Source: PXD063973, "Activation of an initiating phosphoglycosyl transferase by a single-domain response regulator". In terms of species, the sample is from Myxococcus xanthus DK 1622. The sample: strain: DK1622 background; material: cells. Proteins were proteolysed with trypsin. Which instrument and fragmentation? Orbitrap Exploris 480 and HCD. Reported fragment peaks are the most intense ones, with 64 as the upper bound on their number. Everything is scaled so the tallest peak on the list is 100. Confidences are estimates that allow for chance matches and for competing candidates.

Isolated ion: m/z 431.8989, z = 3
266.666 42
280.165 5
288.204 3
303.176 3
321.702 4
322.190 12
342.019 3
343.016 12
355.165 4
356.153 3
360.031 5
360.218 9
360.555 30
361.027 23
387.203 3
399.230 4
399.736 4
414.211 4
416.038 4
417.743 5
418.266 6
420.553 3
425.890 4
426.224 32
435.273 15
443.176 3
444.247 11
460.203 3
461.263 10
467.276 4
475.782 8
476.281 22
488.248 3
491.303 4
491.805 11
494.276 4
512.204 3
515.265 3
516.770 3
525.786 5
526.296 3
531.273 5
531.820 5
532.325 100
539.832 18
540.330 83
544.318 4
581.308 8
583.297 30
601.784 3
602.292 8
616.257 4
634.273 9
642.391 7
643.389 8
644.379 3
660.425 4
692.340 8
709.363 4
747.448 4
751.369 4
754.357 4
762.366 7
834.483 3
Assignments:
- 322.190: y(2) +FR
- 435.273: y(3) +L
- 532.325: y(4) +P
- 266.666: y(4)^2
- 660.425: y(5) +K
- 747.448: y(6) +S
- 834.483: y(7) +S
- 417.743: y(7)^2
- 461.263: y(8)^2 +S
- 525.786: y(9)^2 +E
- 583.297: y(10)^2 +D
- 460.203: b(4)
- 634.273: b(6) +SS
- 762.366: b(7) +K
- 643.389: y(5)-17
- 516.770: y(9)-18^2
- 355.165: b(3)-18
- 443.176: b(4)-17
- 616.257: b(6)-18
- 425.890: p-18^3
- 426.224: p-17^3
Candidate: KDESSSKPLFR, probability 99%
Modified residues: none; Chemical formula: C56H92N16O19; Matched intensity: 45%; Bond coverage: 9 of 10; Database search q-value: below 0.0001; From protein: Cell shape determination protein CcmA (MXAN_7475, Q1CVJ5); Species: Myxococcus xanthus; Observed mass: 1292.675 Da; Residues whose order the peaks leave open: F10-R11